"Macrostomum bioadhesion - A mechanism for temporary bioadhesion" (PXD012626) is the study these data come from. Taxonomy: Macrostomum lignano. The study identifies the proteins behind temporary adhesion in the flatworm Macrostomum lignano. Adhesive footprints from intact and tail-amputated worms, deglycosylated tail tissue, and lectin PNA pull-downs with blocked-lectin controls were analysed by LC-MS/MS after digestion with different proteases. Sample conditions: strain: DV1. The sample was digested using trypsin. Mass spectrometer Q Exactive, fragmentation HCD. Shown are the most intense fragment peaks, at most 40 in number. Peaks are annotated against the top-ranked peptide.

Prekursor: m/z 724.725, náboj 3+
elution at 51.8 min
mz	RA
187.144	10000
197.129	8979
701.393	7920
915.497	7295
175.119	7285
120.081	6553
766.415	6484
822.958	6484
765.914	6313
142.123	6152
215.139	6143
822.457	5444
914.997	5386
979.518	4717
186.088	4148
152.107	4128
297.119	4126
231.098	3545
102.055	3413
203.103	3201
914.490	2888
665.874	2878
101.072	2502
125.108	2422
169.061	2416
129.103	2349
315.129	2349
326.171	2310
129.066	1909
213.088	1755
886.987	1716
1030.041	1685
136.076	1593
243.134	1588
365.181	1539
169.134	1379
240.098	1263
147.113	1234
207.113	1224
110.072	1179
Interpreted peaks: y1 +R = 175.12, y8 = 914.49, y11++ +FLR = 665.87, y12++ +A = 701.39, y13++ +E = 765.91, y14++ +L = 822.46, y16++ +GQ = 915.00, y17++ +E = 979.52, y18++ +T = 1030.04, b2 +LT = 215.14, b2-H2O = 197.13, b3-H2O = 326.17, a2 = 187.14, internal-GQ = 186.09, internal-TE-CO = 203.10, internal-TE-H2O = 213.09, internal-TE = 231.10, internal-LE = 243.13, internal-EGQ-H2O = 297.12, internal-EGQ = 315.13, Imm-Q = 101.07, Imm-E = 102.06, Imm-F = 120.08, y13++ isotope = 766.42, y14++ isotope = 822.96, y16++ isotope = 915.50
Top hit: LTEGQLEAFLRPC[+57.0215]IVNGVR - almost certain
Bonds covered: 9 of 18 | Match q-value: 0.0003 | Precursor neutral mass: 2171.153 Da | Order taken from the database: G4-Q5, F9-R11, P12-V18